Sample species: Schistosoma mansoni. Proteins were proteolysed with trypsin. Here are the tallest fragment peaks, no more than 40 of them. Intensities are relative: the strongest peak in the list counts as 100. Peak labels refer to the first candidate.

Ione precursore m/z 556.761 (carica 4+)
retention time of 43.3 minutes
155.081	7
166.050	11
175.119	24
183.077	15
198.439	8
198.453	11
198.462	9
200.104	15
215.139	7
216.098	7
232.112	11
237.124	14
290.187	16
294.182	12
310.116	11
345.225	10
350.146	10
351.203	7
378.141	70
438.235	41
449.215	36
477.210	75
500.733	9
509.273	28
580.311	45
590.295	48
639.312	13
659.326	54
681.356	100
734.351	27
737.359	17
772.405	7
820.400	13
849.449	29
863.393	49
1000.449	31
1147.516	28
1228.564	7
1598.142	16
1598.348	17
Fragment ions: 294.182 (y2 +FK); 351.203 (y3 +G); 438.235 (y4 +S); 509.273 (y5 +A); 580.311 (y6 +A); 681.356 (y7 +T); 378.141 (b3 +[Gln->pyro-Glu]-QEH); 477.210 (b4 +V); 590.295 (b5 +L); 737.359 (b6 +F); 1147.516 (b10); 820.400 (b7-H2O); 350.146 (a3); 449.215 (a4); 216.098 (internal-ASG); 310.116 (internal-HGD)
Assignment: [Gln->pyro-Glu]-QEHVLFTHGDHC[Carbamidomethyl]VTAASGFK, 0.99
Modifications: cyclisation to pyroglutamate on the N-terminus and carbamidomethylation on C12
Chemical formula: C98H142N28O30S
Monoisotopic mass: 2223.0167 Da
Matched intensity: 57%
Cleavages seen: 11 of 19
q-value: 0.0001
Organism: Schistosoma mansoni
Order not shown by the fragments: Q1-H3, T7-D10, H11-V13, F19-K20